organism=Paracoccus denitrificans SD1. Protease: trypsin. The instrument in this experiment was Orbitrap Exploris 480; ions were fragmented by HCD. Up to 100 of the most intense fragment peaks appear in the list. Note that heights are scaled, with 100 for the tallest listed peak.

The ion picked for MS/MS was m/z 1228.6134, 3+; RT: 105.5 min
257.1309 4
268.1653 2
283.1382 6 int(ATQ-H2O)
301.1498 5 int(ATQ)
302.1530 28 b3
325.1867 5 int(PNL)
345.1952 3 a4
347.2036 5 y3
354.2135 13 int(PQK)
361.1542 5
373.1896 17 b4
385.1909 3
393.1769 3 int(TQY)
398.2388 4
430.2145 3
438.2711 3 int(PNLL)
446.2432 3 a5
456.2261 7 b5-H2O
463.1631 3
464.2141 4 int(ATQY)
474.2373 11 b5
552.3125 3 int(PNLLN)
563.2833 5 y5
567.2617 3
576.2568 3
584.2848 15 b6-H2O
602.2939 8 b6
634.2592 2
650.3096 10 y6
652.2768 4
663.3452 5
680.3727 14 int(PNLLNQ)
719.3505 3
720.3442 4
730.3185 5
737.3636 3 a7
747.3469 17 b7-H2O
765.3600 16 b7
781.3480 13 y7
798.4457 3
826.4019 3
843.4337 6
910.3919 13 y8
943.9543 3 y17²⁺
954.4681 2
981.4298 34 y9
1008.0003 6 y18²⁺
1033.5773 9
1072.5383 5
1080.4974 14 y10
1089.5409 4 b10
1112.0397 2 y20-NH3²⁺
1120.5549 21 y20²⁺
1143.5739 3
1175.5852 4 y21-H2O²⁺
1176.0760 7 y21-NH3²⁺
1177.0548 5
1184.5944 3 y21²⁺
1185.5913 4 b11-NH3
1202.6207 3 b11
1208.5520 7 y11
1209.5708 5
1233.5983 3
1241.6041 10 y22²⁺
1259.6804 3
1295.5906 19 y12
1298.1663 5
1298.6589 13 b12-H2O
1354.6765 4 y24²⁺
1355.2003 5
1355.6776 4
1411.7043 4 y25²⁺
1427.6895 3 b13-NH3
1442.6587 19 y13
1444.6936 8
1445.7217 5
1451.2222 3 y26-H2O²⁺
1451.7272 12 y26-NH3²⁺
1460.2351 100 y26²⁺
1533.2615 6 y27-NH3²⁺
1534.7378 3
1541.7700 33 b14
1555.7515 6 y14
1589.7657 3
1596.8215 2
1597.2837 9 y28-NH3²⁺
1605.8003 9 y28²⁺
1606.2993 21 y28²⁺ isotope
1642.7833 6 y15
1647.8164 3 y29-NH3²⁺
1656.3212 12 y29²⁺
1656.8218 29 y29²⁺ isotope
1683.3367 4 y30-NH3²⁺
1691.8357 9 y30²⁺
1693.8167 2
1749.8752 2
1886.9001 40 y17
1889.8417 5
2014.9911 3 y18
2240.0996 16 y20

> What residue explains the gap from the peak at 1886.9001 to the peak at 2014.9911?
The two peaks differ by 128.0910; this matches lysine (K), residue mass 128.0950.

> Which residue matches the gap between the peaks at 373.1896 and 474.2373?
The step is 101.0477; threonine (T) has residue mass 101.0477 and matches it.

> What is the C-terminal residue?
That is arginine (R).

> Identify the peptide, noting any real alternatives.
GMIATQYPNLLNQPQKPFSIFSQVAEMSSEATR (prob. 99%)